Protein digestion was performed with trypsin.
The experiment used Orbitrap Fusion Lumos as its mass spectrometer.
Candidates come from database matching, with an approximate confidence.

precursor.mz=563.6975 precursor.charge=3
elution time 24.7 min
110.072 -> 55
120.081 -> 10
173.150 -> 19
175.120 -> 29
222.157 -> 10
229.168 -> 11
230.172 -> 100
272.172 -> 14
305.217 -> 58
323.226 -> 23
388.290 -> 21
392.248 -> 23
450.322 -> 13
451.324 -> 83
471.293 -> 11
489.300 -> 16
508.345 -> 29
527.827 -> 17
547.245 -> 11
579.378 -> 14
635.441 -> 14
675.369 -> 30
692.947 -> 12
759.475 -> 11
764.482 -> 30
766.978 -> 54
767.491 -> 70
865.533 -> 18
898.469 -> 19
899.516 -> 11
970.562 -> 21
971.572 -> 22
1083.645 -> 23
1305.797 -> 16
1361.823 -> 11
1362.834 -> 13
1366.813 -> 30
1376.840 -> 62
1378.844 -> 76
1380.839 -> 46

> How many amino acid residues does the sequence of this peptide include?
A total of 7 residues.

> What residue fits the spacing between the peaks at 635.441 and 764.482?
The match is glutamate (E): gap 129.041, residue mass 129.043.

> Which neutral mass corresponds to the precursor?
Take the m/z, subtract 1.00728, multiply what remains by 3, and you get 1688.071 Da.

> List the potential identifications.
* (tmtpro)-SK(tmtpro)TEALK(tmtpro) [99%]

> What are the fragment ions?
{"305.217": "whole tag", "392.248": "b1", "451.324": "y1", "527.827": "b4^2", "635.441": "y3", "764.482": "y4", "865.533": "y5"}

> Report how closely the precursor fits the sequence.
m/z (calc) = 563.6957; error = +3.1 ppm.

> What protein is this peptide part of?
Coatomer subunit beta (Copb1, Q9JIF7), residues 37 to 43.

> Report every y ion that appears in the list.
y1, y3, y4 and y5.

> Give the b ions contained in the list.
b1 and b4.